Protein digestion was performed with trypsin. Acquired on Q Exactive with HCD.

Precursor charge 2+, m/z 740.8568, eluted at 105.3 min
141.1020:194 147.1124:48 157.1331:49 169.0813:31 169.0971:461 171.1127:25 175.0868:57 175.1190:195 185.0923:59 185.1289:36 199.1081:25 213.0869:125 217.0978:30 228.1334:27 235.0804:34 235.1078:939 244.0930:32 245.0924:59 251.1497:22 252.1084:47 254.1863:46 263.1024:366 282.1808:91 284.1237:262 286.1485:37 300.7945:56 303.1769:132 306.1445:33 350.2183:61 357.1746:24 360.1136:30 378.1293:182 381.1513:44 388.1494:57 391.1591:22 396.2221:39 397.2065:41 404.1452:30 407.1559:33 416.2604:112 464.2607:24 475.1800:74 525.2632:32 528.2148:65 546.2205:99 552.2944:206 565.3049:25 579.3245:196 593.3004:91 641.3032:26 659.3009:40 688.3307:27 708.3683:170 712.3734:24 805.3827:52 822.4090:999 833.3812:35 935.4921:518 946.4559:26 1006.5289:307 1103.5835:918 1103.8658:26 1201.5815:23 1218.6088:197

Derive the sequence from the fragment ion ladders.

At charge 2+, a precursor m/z of 740.8568 gives a neutral mass of 1479.699 Da.

The y ions, taken from the C-terminus, build up from water plus a proton (19.018):
y1 175.1190: +156.1012 = R
y2 303.1769: +128.0579 = Q
y3 416.2604: +113.0835 = L/I
y4 579.3245: +163.0641 = Y
y5 708.3683: +129.0438 = E
y6 822.4090: +114.0407 = N
y7 935.4921: +113.0831 = L/I
y8 1006.5289: +71.0368 = A
y9 1103.5835: +97.0546 = P
y10 1218.6088: +115.0253 = D
The gap from the last y ion to the whole peptide (MH+) is 262.10, which corresponds to a gap that fits D + F, or M + M (order open)

With a proton (1.007) as the starting point, the b ladder from the N-terminus reads:
b2 263.1024: +262.0951 = a gap that fits D + F, or M + M (order open)
b3 378.1293: +115.0269 = D
b4 475.1800: +97.0507 = P
b5 546.2205: +71.0405 = A
b6 659.3009: +113.0804 = L/I

Together the steps give <gap 262.0951>DPALNEYLQR, with each open stretch written as its mass. Read L as L or I.

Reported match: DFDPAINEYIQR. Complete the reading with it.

262.0951 Da is DF, whose residues add up to 262.095.
Calculated mass 1479.699 Da; observed 1479.699 Da.

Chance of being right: 0.99
Fragment assignments: 175.1190 is y1+ | 303.1769 is y2+ | 416.2604 is y3+ | 579.3245 is y4+ | 708.3683 is y5+ | 822.4090 is y6+ | 935.4921 is y7+ | 1006.5289 is y8+ | 1103.5835 is y9+ | 552.2944 is y9++ | 1218.6088 is y10+ | 263.1024 is b2+ | 378.1293 is b3+ | 475.1800 is b4+ | 546.2205 is b5+ | 659.3009 is b6+ | 286.1485 is y2-NH3+ | 805.3827 is y6-NH3+ | 1201.5815 is y10-NH3+ | 245.0924 is b2-H2O+ | 235.1078 is a2+ | 141.1020 is internal PA-CO | 157.1331 is internal AI-CO | 169.0971 is internal PA | 185.0923 is internal DP-CO | 185.1289 is internal AI | 213.0869 is internal DP | 228.1334 is internal IN | 244.0930 is internal NE | 282.1808 is internal PAI | 284.1237 is internal DPA | 357.1746 is internal INE | 396.2221 is internal PAIN | 397.2065 is internal DPAI | 407.1559 is internal NEY | 525.2632 is internal PAINE | 688.3307 is internal PAINEY